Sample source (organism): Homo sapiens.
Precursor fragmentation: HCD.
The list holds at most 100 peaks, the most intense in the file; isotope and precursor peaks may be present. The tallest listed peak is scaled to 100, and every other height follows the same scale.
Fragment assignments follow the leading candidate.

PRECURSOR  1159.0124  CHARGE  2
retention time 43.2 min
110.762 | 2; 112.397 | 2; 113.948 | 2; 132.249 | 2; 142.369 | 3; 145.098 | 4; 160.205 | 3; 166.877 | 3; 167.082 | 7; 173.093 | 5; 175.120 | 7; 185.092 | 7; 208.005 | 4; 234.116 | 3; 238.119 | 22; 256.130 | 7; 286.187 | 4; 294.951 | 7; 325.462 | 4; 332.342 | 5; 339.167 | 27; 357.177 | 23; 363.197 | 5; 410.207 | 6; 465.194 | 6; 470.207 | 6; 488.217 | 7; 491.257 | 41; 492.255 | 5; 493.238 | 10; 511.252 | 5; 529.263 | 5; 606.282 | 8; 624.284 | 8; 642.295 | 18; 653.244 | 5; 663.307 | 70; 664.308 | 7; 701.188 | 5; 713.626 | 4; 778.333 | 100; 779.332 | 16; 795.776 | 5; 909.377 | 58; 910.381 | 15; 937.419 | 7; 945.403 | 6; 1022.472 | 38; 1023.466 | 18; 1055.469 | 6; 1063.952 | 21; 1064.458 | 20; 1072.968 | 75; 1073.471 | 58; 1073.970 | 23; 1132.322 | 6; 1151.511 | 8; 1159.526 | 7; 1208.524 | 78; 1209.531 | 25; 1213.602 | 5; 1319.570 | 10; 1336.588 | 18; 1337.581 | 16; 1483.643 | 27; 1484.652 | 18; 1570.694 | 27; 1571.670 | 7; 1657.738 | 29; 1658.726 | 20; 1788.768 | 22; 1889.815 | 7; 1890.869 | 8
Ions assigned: y1 +R 175.12; y3 +TS 363.20; y4 +Q 491.26; y5 +D 606.28; y6 +G 663.31; y7 +D 778.33; y8 +M 909.38; y9 +L 1022.47; y10 +E 1151.51; y11 +G 1208.52; y12 +Q 1336.59; y13 +F 1483.64; y14 +S 1570.69; y15 +S 1657.74; y16 +M 1788.77; y17 +T 1889.82; y17++ 945.40; y20++ +PSA 1072.97; b2 +TA 173.09; b4 +PS 357.18; b6 +AT 529.26; y12-NH3 1319.57; y20-H2O++ 1063.95; b4-H2O 339.17; b5-H2O 410.21; b6-H2O 511.25; b7-H2O 642.30; a2 145.10; int(PS-H2O) 167.08; int(PS) 185.09; int(APS-H2O) 238.12; int(APS) 256.13; int(PSATM) 488.22; y6 iso1 664.31; y7 iso1 779.33; y8 iso1 910.38; y20-H2O++ iso1 1064.46; y20++ iso1 1073.47; y20++ iso2 1073.97; y11 iso1 1209.53; y12 iso1 1337.58; y13 iso1 1484.65
Best match: TAPSATMSSFQGELMDGDQTSR (0.99)
Modifications: none
Precursor mass error: +4.5 ppm
Intensity explained: 85%
Backbone bonds with an ion: 18 of 21
Species: Homo sapiens
Residues whose order the peaks leave open: T1-A2, P3-S4, T20-S21